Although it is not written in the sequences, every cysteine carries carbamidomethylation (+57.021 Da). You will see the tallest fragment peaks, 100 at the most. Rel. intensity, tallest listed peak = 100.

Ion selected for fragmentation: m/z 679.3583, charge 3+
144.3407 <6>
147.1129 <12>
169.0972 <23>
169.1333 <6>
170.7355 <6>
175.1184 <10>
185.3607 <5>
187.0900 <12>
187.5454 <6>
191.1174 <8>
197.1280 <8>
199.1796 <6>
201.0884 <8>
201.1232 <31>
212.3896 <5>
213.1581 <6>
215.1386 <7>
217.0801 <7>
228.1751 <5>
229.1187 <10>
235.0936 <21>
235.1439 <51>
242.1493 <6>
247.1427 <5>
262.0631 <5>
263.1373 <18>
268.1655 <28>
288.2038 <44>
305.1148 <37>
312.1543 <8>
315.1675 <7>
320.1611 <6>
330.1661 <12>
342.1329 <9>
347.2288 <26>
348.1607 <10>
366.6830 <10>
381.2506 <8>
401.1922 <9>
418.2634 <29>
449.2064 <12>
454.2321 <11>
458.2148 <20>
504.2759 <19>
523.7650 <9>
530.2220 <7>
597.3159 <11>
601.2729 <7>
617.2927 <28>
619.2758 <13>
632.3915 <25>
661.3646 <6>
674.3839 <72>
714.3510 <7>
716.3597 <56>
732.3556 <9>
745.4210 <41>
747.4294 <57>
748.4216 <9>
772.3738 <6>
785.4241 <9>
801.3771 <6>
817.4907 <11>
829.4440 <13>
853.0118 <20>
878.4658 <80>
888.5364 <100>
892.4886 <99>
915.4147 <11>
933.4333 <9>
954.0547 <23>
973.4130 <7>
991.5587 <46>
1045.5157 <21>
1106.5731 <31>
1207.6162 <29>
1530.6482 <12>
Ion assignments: [(147.11, "y_1 +K"), (347.23, "y_3 +SL"), (418.26, "y_4 +A"), (632.39, "y_6 +TI"), (747.43, "y_7 +D"), (878.47, "y_8 +M"), (991.56, "y_9 +I"), (1106.57, "y_10 +D"), (1207.62, "y_11 +T"), (263.14, "b_2 +VY"), (320.16, "b_3 +G"), (449.21, "b_4 +E"), (617.29, "b_6 +PA"), (716.36, "b_7 +V"), (829.44, "b_8 +L"), (1045.52, "b_10 +TD"), (201.12, "y_4-NH3^2"), (785.42, "y_15-H2O^2"), (235.14, "a_2"), (268.17, "internal PAV"), (312.15, "internal LTD-H2O"), (330.17, "internal LTD"), (381.25, "internal PAVL")]
Peptide matches:
1. VYGEPAVLTDIMDTIASLK - firm, 99%
Chemical formula: C91H150N20O30S
Theoretical neutral mass: 2035.0547 Da
Precursor error: -0.8 ppm
Explained intensity: 43%
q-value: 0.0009
Protein match: H15 domain-containing protein (PSYICH_LOCUS8356, A0A9P0CY03)
Residues: 2-20
Species: Psylliodes chrysocephalus
Neutral mass: 2035.053 Da

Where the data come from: Species: Psylliodes chrysocephalus. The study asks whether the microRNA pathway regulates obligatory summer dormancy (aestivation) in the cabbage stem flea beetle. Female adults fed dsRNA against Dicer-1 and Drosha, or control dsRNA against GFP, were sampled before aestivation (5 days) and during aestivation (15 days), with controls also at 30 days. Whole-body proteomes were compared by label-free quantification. Sample conditions: material: whole body, adult females (pool of 4). Digested with trypsin. Which instrument and fragmentation? Q Exactive and HCD.